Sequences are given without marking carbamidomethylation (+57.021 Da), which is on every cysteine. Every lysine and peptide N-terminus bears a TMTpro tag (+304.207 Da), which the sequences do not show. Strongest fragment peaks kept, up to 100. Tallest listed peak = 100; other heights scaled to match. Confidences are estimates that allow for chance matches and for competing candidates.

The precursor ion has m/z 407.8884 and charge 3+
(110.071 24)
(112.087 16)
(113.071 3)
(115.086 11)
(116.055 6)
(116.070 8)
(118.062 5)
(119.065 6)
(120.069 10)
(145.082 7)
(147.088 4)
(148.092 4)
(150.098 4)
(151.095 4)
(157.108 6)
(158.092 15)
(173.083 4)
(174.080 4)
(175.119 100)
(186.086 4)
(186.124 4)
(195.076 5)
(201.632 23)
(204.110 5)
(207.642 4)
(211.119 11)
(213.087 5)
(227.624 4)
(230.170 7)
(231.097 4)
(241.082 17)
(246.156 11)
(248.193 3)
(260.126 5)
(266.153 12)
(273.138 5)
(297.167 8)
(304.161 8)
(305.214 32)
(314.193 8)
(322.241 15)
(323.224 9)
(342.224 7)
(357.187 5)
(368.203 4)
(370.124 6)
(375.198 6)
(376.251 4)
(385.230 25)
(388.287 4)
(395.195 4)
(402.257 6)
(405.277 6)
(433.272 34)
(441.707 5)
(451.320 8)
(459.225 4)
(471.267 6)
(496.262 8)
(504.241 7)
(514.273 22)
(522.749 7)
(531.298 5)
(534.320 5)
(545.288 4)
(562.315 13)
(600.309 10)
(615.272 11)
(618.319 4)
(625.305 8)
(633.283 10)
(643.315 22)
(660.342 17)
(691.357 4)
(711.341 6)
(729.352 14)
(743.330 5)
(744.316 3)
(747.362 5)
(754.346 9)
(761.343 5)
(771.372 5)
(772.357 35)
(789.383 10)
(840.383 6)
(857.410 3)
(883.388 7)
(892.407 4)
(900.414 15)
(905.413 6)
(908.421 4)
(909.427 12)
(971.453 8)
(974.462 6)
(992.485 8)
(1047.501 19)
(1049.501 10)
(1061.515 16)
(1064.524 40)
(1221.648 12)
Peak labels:
175.119 → y1 +R
402.257 → y3 +AR
201.632 → y3 2+
531.298 → y4 +E
266.153 → y4 2+
660.342 → y5 +E
789.383 → y6 +E
395.195 → y6 2+
433.272 → b1 +Q
562.315 → b2 +E
691.357 → b3 +E
157.108 → y1-H2O
158.092 → y1-NH3
314.193 → y2-NH3
385.230 → y3-NH3
514.273 → y4-NH3
643.315 → y5-NH3
771.372 → y6-H2O
772.357 → y6-NH3
545.288 → b2-NH3
405.277 → a1
534.320 → a2
1221.648 → prec
357.187 → internal EAR
112.087 → Imm-R-NH3
305.214 → whole tag
Sequence: QEEEARR, 0.99
Mods: only the fixed ones | Error: -0.0 ppm | Share of listed intensity explained: 44% | Backbone bonds with an ion: 5 of 6 | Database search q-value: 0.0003 | Stretches of unproven order: A5-R6

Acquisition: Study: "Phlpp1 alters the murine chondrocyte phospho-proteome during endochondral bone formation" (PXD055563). The sample was sourced from Mus musculus. Experimental condition: material: chondrocytes; extract: total protein (unenriched); fraction: 05. Digestion was done with trypsin. Instrument of acquisition: Orbitrap Fusion Lumos.